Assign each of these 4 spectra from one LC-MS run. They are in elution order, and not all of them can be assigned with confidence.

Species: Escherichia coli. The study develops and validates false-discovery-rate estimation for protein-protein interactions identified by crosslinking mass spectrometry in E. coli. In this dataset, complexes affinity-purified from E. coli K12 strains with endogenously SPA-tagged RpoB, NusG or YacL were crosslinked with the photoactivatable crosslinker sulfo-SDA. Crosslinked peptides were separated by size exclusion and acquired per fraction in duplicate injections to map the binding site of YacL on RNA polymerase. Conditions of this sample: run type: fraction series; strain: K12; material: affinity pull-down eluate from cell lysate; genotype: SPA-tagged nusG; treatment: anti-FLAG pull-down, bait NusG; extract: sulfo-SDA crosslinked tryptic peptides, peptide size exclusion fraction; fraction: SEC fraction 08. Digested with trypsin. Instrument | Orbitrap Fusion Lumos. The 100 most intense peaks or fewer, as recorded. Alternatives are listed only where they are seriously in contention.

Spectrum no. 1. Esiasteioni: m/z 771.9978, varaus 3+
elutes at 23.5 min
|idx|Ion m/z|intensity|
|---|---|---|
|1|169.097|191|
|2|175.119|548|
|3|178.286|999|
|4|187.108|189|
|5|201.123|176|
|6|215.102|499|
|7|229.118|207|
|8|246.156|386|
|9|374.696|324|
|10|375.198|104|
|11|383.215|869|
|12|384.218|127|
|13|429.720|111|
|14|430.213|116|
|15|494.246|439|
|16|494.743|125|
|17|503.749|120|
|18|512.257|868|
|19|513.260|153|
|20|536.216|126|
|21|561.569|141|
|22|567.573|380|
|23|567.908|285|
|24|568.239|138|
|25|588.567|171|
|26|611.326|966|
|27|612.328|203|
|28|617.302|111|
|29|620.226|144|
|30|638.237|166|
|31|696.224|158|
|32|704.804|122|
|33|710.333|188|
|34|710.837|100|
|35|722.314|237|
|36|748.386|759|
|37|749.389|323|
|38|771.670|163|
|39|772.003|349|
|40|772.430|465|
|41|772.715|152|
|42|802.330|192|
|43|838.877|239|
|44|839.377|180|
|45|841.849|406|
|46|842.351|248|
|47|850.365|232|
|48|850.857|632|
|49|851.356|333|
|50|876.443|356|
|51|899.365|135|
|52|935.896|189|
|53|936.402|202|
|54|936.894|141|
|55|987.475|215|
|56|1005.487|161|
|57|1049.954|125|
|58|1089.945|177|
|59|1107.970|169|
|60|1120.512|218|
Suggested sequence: unassigned
Observed mass: 2312.972 Da

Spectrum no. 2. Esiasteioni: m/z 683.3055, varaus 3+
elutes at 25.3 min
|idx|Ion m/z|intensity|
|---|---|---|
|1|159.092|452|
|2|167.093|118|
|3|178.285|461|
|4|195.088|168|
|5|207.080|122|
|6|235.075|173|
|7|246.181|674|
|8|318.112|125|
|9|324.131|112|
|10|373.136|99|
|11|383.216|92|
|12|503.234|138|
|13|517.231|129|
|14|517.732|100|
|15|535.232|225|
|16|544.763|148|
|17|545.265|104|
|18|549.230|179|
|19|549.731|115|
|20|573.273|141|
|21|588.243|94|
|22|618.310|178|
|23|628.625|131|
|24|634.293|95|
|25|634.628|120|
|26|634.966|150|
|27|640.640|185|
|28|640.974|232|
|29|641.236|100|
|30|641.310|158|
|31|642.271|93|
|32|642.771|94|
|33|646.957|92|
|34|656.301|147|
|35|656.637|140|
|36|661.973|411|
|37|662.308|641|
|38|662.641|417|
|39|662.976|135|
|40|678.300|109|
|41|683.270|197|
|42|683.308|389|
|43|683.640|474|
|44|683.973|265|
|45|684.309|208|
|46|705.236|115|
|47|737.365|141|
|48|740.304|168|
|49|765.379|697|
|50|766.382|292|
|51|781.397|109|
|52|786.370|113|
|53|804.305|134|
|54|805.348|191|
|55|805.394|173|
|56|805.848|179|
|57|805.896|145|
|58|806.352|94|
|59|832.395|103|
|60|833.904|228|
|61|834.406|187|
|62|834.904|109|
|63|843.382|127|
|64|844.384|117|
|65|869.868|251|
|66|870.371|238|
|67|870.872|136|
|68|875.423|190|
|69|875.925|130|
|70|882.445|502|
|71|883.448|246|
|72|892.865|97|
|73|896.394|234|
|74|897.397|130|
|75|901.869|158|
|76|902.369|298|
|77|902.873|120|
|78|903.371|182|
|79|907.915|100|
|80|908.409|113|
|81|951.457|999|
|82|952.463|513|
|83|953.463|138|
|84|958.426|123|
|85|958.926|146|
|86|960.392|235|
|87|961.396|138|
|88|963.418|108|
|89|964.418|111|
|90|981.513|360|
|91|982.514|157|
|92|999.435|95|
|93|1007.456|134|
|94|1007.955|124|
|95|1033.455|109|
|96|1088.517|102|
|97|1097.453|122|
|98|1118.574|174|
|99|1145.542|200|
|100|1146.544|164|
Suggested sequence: M[+15.9949]SM[+15.9949]GHEVVGHWFNEEVK (prob. 99%)
Mods: oxidation on M1 and oxidation on M3
Molecular formula: C89H130N24O28S2
Theoretical neutral mass: 2046.8928 Da
From protein: UPF0231 protein YacL (yacL, P0A8E6)
Taxon: Escherichia coli
Observed mass: 2046.895 Da
Order taken from the database: H5-E6, N13-E15, V16-K17
Interpreted peaks:
159.092  imm W
207.080  a(2)
235.075  b(2)
246.181  y(2)
318.112  b(3)-CH4SO
324.131  int(GHE)
373.136  int(NEE)
544.763  y(8)²⁺
545.265  y(8)²⁺ iso1
549.230  b(10)²⁺
549.731  b(10)²⁺ iso1
573.273  y(9)²⁺
618.310  y(5)
634.293  y(16)³⁺
634.628  y(16)³⁺ iso1
634.966  y(16)³⁺ iso2
641.236  b(6)-CH4SO
642.271  b(11)²⁺
642.771  b(11)²⁺ iso1
661.973  parent-CH4SO³⁺
662.308  parent-CH4SO³⁺ iso1
662.641  parent-CH4SO³⁺ iso2
662.976  parent-CH4SO³⁺ iso3
683.308  parent³⁺
683.640  parent³⁺ iso1
683.973  parent³⁺ iso2
684.309  parent³⁺ iso3
705.236  b(6)
740.304  b(7)-CH4SO
765.379  y(6)
766.382  y(6) iso1
804.305  b(7)
805.394  y(13)²⁺
805.896  y(13)²⁺ iso1
833.904  y(14)²⁺
834.406  y(14)²⁺ iso1
834.904  y(14)²⁺ iso2
892.865  b(15)-H2O²⁺
896.394  b(9)-CH4SO
897.397  b(9)-CH4SO iso1
901.869  b(15)²⁺
902.369  b(15)²⁺ iso1
902.873  b(15)²⁺ iso2
903.371  b(15)²⁺ iso3
951.457  y(7)
952.463  y(7) iso1
953.463  y(7) iso2
960.392  b(9)
961.396  b(9) iso1
1033.455  b(10)-CH4SO
1088.517  y(8)
1097.453  b(10)
1145.542  y(9)
1146.544  y(9) iso1

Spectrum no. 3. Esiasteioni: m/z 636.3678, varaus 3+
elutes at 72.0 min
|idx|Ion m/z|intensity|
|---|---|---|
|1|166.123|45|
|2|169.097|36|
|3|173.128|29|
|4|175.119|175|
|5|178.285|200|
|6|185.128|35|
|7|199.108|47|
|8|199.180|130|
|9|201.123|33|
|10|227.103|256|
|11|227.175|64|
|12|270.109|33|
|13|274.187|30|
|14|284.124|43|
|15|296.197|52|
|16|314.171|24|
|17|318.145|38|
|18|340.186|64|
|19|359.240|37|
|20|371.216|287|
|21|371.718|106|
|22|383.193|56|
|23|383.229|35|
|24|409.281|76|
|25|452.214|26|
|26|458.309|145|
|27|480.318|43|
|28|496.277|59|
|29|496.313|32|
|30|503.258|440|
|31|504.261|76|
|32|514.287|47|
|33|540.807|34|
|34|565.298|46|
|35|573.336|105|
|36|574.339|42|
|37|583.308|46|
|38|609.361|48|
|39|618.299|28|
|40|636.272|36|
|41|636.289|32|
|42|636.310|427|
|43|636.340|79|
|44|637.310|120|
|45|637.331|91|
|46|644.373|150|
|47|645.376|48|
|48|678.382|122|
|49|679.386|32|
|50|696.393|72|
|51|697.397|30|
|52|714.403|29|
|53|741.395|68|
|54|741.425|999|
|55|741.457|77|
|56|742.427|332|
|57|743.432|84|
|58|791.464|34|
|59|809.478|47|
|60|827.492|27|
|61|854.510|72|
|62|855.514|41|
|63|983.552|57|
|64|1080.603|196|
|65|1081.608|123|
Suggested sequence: IIAESISLPEIPADVLAR (prob. 99%)
Mods: none
Molecular formula: C86H147N21O27
Theoretical neutral mass: 1906.0775 Da
From protein: Ribosomal protein S12 methylthiotransferase accessory factor YcaO (ycaO, P75838)
Taxon: Escherichia coli
Observed mass: 1906.082 Da
Order taken from the database: A3-S5, I6-S7, L16-A17
Interpreted peaks:
169.097  int(PA)
173.128  int(SI-CO)
175.119  y(1)
185.128  int(IA)
199.108  int(PE-CO)
199.180  a(2)
201.123  int(SI)
227.103  int(PE)
227.175  b(2)
284.124  int(PAD)
314.171  int(IAE)
340.186  int(LPE)
359.240  y(3)
371.216  y(7)²⁺
371.718  y(7)²⁺ iso1
383.193  int(PADV)
458.309  y(4)
496.277  b(5)-H2O
514.287  b(5)
540.807  y(10)²⁺
573.336  y(5)
574.339  y(5) iso1
609.361  b(6)-H2O
644.373  y(6)
645.376  y(6) iso1
696.393  b(7)-H2O
697.397  b(7)-H2O iso1
714.403  b(7)
741.425  y(7)
742.427  y(7) iso1
743.432  y(7) iso2
809.478  b(8)-H2O
827.492  b(8)
854.510  y(8)
855.514  y(8) iso1
983.552  y(9)
1080.603  y(10)
1081.608  y(10) iso1

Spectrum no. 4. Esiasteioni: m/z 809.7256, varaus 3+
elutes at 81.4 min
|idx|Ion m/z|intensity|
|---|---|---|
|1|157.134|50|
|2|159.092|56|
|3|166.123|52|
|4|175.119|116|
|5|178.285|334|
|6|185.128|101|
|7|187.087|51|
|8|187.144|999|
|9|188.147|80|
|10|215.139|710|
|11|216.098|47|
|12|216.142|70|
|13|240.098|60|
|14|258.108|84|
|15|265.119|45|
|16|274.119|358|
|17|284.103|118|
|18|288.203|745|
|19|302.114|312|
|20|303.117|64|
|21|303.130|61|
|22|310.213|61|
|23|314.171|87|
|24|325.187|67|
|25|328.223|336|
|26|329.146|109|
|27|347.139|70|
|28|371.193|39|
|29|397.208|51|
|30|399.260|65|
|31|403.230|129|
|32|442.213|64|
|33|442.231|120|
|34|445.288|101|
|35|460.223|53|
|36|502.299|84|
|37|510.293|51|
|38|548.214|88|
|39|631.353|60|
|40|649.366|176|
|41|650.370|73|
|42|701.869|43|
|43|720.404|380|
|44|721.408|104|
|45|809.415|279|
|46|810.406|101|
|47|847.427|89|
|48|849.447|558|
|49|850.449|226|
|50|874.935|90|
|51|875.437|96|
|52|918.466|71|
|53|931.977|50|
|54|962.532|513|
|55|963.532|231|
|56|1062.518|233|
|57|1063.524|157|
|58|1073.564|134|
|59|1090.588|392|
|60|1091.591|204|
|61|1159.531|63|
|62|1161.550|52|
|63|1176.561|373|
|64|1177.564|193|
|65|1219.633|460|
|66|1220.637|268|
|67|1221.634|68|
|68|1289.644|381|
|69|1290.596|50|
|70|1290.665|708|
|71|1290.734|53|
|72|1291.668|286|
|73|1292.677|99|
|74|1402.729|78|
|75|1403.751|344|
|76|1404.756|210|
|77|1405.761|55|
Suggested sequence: DWYTLMNTIINGSASEADAARK (prob. 90%)
Mods: none
Molecular formula: C104H163N29O36S
Theoretical neutral mass: 2426.1536 Da
From protein: Stringent starvation protein A (sspA, P0ACA5)
Taxon: Escherichia coli
Observed mass: 2426.155 Da
Order taken from the database: D1-W2, Y3-L5, M6-T8, G12-S13, S15-E16, A17-D18, A19-K22
Interpreted peaks:
159.092  imm W
216.098  int(GSA)
258.108  int(ADA)
274.119  a(2)
284.103  b(2)-H2O
302.114  b(2)
303.117  b(2) iso1
303.130  int(GSAS)
310.213  int(TII-H2O)
328.223  int(TII)
329.146  int(ADAA)
347.139  int(MNT)
445.288  y(4)
460.223  int(TLMN)
548.214  b(4)-H2O
631.353  y(6)
701.869  y(14)²⁺
847.427  y(8)
874.935  y(17)²⁺
875.437  y(17)²⁺ iso1
918.466  y(9)
1062.518  y(11)
1063.524  y(11) iso1
1159.531  y(12)-NH3
1176.561  y(12)
1177.564  y(12) iso1
1289.644  y(13)
1402.729  y(14)